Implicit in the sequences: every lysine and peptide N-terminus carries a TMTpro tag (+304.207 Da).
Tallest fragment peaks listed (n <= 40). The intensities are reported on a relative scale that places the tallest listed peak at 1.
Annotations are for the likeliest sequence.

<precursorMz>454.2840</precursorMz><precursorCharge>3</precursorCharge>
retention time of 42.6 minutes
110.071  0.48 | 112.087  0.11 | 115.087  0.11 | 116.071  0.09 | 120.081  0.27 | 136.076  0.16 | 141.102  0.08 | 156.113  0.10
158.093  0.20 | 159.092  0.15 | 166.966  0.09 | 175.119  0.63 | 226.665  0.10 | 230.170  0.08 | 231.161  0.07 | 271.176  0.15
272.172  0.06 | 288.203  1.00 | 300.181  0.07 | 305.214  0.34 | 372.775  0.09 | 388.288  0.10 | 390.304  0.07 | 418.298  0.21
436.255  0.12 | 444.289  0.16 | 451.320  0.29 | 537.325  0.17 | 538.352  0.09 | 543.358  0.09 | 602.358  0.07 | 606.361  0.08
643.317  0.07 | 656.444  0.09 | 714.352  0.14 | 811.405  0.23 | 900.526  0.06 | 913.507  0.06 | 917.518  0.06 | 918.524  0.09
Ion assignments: 175.119 = y1, 288.203 = y2, 900.526 = y7, 231.161 = b1^2, 537.325 = b6^2, 158.093 = y1-17, 271.176 = y2-17, 543.358 = b2-17, 656.444 = b3-17, 112.087 = Imm-R-17, 159.092 = Imm-W, 305.214 = whole tag
Ranked matches:
* RVLVWDLR (0.90)
Modifications: only the fixed ones; Chemical formula: C57[13C]7H106N16[15N]2O14; Calculated mass: 1359.8311 Da; Precursor mass error: -0.7 ppm; Bonds covered: 3 of 7; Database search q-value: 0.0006; Source protein: Mitotic checkpoint protein BUB3 (BUB3, O43684); Location: 158-165; Species: Homo sapiens; Stretches of unproven order: V2-D6

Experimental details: Organism: Homo sapiens. Sample conditions: strain: LNCaP; material: nuclear lysate. Digestion: trypsin. Fragmentation by HCD; spectra measured on Orbitrap Exploris 480.